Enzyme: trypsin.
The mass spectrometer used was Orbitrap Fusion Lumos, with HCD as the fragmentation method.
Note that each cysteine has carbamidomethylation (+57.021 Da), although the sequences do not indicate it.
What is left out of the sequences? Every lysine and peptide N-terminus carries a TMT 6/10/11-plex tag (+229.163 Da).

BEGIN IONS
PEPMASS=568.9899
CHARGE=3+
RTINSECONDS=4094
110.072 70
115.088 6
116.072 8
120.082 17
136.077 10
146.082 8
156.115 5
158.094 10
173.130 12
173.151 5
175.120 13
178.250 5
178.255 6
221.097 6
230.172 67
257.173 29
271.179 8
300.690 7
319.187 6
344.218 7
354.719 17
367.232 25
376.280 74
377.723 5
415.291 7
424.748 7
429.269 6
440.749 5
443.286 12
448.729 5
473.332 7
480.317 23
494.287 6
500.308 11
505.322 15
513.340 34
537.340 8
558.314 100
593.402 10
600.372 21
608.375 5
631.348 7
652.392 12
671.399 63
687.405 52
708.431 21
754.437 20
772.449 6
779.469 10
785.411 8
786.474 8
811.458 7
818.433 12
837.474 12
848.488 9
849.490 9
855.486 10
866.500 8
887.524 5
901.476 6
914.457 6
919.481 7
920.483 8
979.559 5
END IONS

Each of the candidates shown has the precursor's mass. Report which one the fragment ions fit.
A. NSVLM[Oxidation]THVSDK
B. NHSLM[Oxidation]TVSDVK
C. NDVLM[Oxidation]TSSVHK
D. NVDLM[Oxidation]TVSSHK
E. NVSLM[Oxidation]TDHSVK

Chosen: D (NVDLM[Oxidation]TVSSHK).

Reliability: 99%
Peak identities: {"376.280": "y1", "513.340": "y2", "257.173": "y2++", "600.372": "y3", "300.690": "y3++", "687.405": "y4", "786.474": "y5", "887.524": "y6", "344.218": "b1", "443.286": "b2", "558.314": "b3", "671.399": "b4", "818.433": "b5", "919.481": "b6", "754.437": "b5-CH4SO", "855.486": "b6-CH4SO", "901.476": "b6-H2O", "415.291": "a2", "110.072": "H immonium", "230.172": "intact tag", "920.483": "b6 M+1"}